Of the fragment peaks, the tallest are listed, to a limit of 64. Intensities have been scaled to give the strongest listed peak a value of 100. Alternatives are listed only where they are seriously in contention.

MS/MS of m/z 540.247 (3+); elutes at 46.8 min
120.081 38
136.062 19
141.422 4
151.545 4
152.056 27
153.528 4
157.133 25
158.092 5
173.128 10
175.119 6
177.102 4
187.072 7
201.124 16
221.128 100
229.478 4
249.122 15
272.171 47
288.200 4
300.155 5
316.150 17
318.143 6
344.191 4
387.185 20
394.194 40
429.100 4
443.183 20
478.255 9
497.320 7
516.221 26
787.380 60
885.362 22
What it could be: {"TFSLDAVPPDHS(+79.97)PR": "90%"}
Formula: C68H104N19O25P
Calculated mass: 1617.7188 Da
Share of listed intensity explained: 77%
Cleavages seen: 4 of 13
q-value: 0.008
Species: Homo sapiens
Neutral mass: 1617.719 Da
Order not shown by the fragments: T1-F2, S3-V7, P8-S12
Fragment matches: 221.128 (a2); 787.380 (y7-H3PO4); 272.171 (y2); 394.194 (y7-H3PO4(2+)); 120.081 (F immonium); 885.362 (y7); 443.183 (y7(2+)); 387.185 (internal SLDA); 316.150 (internal SLD); 201.124 (internal SL); 249.122 (b2); 173.128 (internal SL-CO); 478.255 (y4-H3PO4); 187.072 (internal DA); 175.119 (y1); 318.143 (b3-H2O); 300.155 (internal LDA); 158.092 (y1-NH3)

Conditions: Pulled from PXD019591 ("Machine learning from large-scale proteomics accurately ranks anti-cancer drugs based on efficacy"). The sample was sourced from Homo sapiens. Sample conditions: material: cancer cell line. The protease used was trypsin. Spectrometer: Q Exactive Plus.